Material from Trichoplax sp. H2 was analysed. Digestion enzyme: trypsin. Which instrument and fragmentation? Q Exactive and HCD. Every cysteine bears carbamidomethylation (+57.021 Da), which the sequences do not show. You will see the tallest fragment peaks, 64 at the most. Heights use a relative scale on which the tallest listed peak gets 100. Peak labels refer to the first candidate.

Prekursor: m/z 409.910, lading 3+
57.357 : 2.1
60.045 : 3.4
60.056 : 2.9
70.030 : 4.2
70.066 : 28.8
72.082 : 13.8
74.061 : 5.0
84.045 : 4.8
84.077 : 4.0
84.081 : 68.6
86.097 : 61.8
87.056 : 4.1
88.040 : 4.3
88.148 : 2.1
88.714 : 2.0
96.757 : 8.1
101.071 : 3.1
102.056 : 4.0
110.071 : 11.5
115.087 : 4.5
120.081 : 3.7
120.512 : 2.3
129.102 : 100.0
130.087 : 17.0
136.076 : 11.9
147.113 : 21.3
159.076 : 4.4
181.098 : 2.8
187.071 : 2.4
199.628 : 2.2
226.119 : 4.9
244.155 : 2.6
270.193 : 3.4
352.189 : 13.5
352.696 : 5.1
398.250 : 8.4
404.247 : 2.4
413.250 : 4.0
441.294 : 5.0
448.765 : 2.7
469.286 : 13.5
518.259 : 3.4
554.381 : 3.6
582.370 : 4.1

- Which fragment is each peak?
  [(129.102, "y1-H2O"), (84.081, "imm(K-NH3)"), (86.097, "imm(L/I)"), (147.113, "y1"), (130.087, "y1-NH3"), (469.286, "b4"), (398.250, "b3"), (441.294, "a4"), (74.061, "y1++"), (84.045, "imm(Q-NH3)"), (88.040, "imm(D)"), (582.370, "b5"), (87.056, "imm(N)"), (413.250, "b7++"), (270.193, "b2"), (518.259, "y5"), (101.071, "imm(Q)"), (448.765, "b8++"), (404.247, "b7-H2O++"), (199.628, "b3++")]

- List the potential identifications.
  RIQALKDAANK 0.99

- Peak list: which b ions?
  b2, b3, b4, b5, b7 and b8.